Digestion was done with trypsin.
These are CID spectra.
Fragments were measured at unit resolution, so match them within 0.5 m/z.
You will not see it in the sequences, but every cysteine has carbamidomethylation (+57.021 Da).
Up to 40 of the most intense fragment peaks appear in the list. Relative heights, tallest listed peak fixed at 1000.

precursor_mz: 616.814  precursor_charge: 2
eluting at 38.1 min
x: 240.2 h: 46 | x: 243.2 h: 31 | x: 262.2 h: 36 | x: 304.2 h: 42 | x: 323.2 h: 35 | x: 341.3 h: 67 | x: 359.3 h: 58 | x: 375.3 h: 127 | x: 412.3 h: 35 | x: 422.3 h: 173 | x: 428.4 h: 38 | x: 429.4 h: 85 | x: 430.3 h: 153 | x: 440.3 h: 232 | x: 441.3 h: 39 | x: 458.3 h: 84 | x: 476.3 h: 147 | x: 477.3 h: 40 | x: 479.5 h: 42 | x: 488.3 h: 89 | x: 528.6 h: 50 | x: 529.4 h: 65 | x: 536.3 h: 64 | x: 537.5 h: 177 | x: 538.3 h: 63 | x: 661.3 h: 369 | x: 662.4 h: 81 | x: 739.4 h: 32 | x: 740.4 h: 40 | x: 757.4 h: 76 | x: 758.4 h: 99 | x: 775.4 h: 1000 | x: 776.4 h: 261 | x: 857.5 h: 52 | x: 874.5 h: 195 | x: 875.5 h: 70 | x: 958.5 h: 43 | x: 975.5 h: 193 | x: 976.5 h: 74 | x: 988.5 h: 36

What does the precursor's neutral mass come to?
(m/z − 1.00728) × 2 = 1231.613 Da.

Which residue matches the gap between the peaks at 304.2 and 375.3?
Gap: 71.1 | Match: alanine (A) | Residue mass: 71.0

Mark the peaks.
y2 +ER: 304.2
y3 +A: 375.3
y4 +T: 476.3
y6 +GQ: 661.3
y7 +N: 775.4
y8 +V: 874.5
y9 +T: 975.5
y9^2: 488.3
b4: 359.3
b5 +V: 458.3
y7-17: 758.4
y8-17: 857.5
y9-17: 958.5
b3-18: 240.2
b4-18: 341.3
b5-18: 440.3
b8-18: 739.4
b8-17: 740.4
a5: 430.3
y4 13C: 477.3
y6 13C: 662.4
y7 13C: 776.4
y8 13C: 875.5
y9 13C: 976.5

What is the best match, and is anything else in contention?
1. GTVTVNGQTAER	secure

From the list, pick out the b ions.
b4 and b5.

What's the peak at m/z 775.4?
The ion y7 accounts for m/z 775.4: the last 7 residues (NGQTAER), charge 1+.